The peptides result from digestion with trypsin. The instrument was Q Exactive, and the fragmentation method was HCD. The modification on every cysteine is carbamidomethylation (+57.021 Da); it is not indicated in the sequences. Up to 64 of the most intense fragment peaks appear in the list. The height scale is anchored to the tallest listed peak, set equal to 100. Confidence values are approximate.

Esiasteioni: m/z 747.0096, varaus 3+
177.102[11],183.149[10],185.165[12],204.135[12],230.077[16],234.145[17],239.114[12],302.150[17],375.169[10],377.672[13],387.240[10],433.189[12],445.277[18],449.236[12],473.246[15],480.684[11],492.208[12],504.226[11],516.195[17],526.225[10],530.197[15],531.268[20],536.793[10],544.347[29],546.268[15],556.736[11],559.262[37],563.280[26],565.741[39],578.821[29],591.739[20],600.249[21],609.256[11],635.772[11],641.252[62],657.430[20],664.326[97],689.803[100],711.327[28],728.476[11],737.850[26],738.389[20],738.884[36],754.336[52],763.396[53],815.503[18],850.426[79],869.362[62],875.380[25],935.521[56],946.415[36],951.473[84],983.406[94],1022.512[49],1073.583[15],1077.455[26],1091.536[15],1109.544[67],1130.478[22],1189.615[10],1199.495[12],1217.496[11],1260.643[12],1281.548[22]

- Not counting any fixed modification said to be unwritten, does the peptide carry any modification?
  No modification to report.

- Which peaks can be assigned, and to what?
  449.236: y4
563.280: y5
664.326: y6
763.396: y7
850.426: y8
951.473: y9
1022.512: y10
1109.544: y11
239.114: b2
526.225: b5
641.252: b6
754.336: b7
377.672: b7++
869.362: b8
983.406: b9
492.208: b9++
1130.478: b10
565.741: b10++
1217.496: b11
609.256: b11++
1091.536: y11-H2O
546.268: y11-H2O++
556.736: b10-H2O++
1199.495: b11-H2O
600.249: b11-H2O++
635.772: b12-H2O++
230.077: int DN

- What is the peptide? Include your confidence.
  HTDATDIDNFSATSVTNNSTK
ID confidence: very strong

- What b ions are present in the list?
  b2, b5, b6, b7, b8, b9, b10 and b11.

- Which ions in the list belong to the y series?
  y4, y5, y6, y7, y8, y9, y10 and y11.

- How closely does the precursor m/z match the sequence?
  The m/z should be 747.0085 in theory, so the error is +1.5 ppm.